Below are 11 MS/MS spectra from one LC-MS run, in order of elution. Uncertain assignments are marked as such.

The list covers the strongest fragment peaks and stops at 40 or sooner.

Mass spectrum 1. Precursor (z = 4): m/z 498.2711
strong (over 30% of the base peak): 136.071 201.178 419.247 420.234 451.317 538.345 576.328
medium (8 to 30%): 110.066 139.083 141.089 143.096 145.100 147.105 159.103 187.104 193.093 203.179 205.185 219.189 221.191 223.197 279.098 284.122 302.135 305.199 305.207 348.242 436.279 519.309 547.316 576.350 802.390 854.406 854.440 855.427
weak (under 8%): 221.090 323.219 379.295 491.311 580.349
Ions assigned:
ion	m/z
y1	451.317
a2	519.309
b2	547.316
y2	580.349
b5-H2O	802.390
Leading candidate: (itraq8)-NQADSVVYQTEK(itraq8) (probable, 90%)
Mods: an iTRAQ 8-plex tag on the N-terminus and an iTRAQ 8-plex tag on K12
Precursor mass error: -3.8 ppm
Cleavages seen: 3 of 11
Measured neutral mass: 1989.055 Da

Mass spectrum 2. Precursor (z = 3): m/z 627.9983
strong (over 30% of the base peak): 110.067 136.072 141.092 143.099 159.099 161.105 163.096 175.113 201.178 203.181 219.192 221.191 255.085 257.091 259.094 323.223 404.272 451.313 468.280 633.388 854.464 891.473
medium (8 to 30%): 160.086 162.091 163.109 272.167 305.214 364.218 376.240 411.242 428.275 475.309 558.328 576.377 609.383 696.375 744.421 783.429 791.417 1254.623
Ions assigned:
ion	m/z
intact tag	305.214
b1	468.280
y7	744.421
b4	783.429
b5	854.464
y8	891.473
Leading candidate: (itraq8)-YIDSAHFSVPQGTR (probable, 90%)
Mods: an iTRAQ 8-plex tag on the N-terminus
Precursor mass error: +2.3 ppm
Cleavages seen: 5 of 13
Measured neutral mass: 1880.973 Da

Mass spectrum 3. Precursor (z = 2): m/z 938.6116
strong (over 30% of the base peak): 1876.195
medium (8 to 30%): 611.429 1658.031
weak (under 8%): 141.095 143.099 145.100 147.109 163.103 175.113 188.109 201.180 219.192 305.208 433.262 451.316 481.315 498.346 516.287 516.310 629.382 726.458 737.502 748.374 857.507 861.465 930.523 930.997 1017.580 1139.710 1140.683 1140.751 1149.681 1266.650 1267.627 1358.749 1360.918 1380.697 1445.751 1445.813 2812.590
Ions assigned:
ion	m/z
y4	516.287
y5	629.382
b1	737.502
y10	1139.710
b7	1360.918
precursor	1876.195
Leading candidate: (itraq8)-K(itraq8)LAVNLIPFPR (probable, 90%)
Mods: an iTRAQ 8-plex tag on the N-terminus and an iTRAQ 8-plex tag on K1
Precursor mass error: +8.9 ppm
Cleavages seen: 3 of 10
Measured neutral mass: 1875.209 Da
Probable co-eluting peptide: (itraq8)-QSNNIYGADIPLLR [z=2] - y5 611.429, y6 726.458, y9 1017.580, b9 1267.627, y12 1358.749

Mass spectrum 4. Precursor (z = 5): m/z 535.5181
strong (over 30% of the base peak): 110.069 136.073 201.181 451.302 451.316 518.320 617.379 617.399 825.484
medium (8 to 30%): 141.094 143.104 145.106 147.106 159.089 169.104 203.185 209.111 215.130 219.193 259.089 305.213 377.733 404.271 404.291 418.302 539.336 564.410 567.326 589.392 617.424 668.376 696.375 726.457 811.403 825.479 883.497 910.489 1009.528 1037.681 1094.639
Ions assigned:
ion	m/z
Imm-H	110.069
Imm-Y	136.073
intact tag	305.213
b4^2+	377.733
y1	451.316
b2	518.320
y2	564.410
a3	589.392
b3	617.399
b5	825.484
Leading candidate: (itraq8)-VNVHALVVDELRPAEYLK(itraq8) (probable, 90%)
Mods: an iTRAQ 8-plex tag on the N-terminus and an iTRAQ 8-plex tag on K18
Precursor mass error: +2.5 ppm
Cleavages seen: 6 of 17
Measured neutral mass: 2672.554 Da

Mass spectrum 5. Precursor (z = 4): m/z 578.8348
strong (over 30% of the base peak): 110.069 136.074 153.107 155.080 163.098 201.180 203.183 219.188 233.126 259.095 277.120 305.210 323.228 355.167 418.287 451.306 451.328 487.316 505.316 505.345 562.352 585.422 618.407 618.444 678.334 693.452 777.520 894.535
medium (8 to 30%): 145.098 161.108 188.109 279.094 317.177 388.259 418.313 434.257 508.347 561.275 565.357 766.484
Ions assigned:
ion	m/z
b2-H2O	487.316
y2-H2O	562.352
b3	618.407
y3	693.452
b5	894.535
Leading candidate: (itraq8)-TVLFEAGQAGPPFLEK(itraq8) (uncertain, 60%)
Measured neutral mass: 2311.310 Da

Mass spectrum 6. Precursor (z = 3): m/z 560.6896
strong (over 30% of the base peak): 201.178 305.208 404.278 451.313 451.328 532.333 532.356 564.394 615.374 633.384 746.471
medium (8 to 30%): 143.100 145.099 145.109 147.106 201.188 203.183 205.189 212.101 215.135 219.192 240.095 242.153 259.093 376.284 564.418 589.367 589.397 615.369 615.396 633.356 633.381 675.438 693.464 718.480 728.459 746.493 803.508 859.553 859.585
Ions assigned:
ion	m/z
TL internal	215.135
intact tag	305.208
a1	376.284
b1	404.278
y1	451.313
b2	532.333
y2	564.394
b3-H2O	615.374
b3	633.384
y3-H2O	675.438
b4-H2O	728.459
b4	746.471
y4-H2O	803.508
b5	859.553
Leading candidate: (itraq8)-VQTLLQEIK(itraq8) (secure, 99%)
Mods: an iTRAQ 8-plex tag on the N-terminus and an iTRAQ 8-plex tag on K9
Precursor mass error: +1.6 ppm
Cleavages seen: 7 of 8
Measured neutral mass: 1679.047 Da

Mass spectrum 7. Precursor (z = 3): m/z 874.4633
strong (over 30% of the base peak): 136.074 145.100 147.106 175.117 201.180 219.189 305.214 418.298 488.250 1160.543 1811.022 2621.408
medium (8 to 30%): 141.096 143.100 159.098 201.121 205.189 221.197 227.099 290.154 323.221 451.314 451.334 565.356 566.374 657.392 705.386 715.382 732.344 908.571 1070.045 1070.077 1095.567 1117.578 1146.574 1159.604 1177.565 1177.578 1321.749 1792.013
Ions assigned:
ion	m/z
y1	175.117
intact tag	305.214
b1	418.298
b2	565.356
b5-H2O	908.571
y10-NH3	1160.543
y10	1177.565
Leading candidate: (itraq8)-LFLFTASTTSAPPSFSTDRDR (uncertain, 60%)
Measured neutral mass: 2620.368 Da

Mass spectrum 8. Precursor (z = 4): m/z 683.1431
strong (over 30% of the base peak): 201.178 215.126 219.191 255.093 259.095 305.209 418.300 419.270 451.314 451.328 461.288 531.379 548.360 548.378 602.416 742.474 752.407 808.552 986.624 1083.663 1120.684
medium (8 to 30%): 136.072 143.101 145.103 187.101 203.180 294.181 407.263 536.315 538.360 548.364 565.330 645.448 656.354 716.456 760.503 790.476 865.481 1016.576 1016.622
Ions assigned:
ion	m/z
PPV internal	294.181
intact tag	305.209
PPVL internal	407.263
b1	418.300
y1	451.314
b2	531.379
y2	548.364
b3	602.416
b5-H2O	742.474
y6	986.624
b8	1016.622
y7	1083.663
Leading candidate: (itraq8)-IIAGTAANMGIDVDPPVLEPK(itraq8) (probable, 90%)
Mods: an iTRAQ 8-plex tag on the N-terminus and an iTRAQ 8-plex tag on K21
Precursor mass error: +5.1 ppm
Cleavages seen: 8 of 20
Measured neutral mass: 2728.543 Da

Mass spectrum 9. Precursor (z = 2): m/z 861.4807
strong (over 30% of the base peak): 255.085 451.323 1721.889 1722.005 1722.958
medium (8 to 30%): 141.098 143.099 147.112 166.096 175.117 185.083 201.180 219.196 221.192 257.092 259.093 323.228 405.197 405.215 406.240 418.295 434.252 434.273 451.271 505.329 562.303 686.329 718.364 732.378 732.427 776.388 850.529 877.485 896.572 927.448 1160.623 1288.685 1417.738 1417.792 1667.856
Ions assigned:
ion	m/z
y1	175.117
y3	405.215
b1	434.252
b2	562.303
y6	732.378
b5	877.485
y10	1160.623
y11	1288.685
Leading candidate: (itraq8)-EQIMALLVDTER (secure, 99%)
Mods: an iTRAQ 8-plex tag on the N-terminus
Precursor mass error: +7.7 ppm
Cleavages seen: 6 of 11
Measured neutral mass: 1720.947 Da

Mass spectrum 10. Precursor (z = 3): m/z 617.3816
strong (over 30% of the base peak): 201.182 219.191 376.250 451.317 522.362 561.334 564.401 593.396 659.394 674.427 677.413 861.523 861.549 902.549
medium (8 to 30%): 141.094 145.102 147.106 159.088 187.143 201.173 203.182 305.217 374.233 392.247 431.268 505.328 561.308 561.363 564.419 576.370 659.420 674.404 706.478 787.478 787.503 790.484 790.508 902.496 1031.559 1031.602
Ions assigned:
ion	m/z
b1	376.250
y1	451.317
y2-NH3	505.328
y2	522.362
b3	561.334
y3-NH3	576.370
y3	593.396
b4	674.404
y4	706.478
b5	787.503
b7	1031.559
Leading candidate: (itraq8)-AGQIIDEILAAK(itraq8) (secure, 99%)
Mods: an iTRAQ 8-plex tag on the N-terminus and an iTRAQ 8-plex tag on K12
Precursor mass error: +5.2 ppm
Cleavages seen: 9 of 11
Measured neutral mass: 1849.123 Da

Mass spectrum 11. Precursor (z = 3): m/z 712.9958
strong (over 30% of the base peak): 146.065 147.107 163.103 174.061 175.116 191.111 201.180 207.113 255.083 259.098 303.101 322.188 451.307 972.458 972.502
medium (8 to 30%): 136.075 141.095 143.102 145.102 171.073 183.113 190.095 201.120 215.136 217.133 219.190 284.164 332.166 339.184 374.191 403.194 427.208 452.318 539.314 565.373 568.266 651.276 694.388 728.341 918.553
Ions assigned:
ion	m/z
a1	146.065
b1	174.061
y1	175.116
b2	303.101
y2	322.188
PFSFGD internal	651.276
y6	728.341
y8	972.458
Leading candidate: (ac)-MEVDTLSAFEPFSFGDFR (probable, 90%)
Mods: acetylation on the N-terminus
Precursor mass error: +6.8 ppm
Cleavages seen: 6 of 17
Measured neutral mass: 2135.966 Da

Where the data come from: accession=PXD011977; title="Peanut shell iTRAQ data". Species: Arachis hypogaea. Recorded for this sample: run type: fraction series; material: shell; extract: high-pH reversed-phase peptide fraction; itraq channels: mixed treatment conditions. Protein digestion was performed with trypsin. The spectra were recorded on TripleTOF 5600.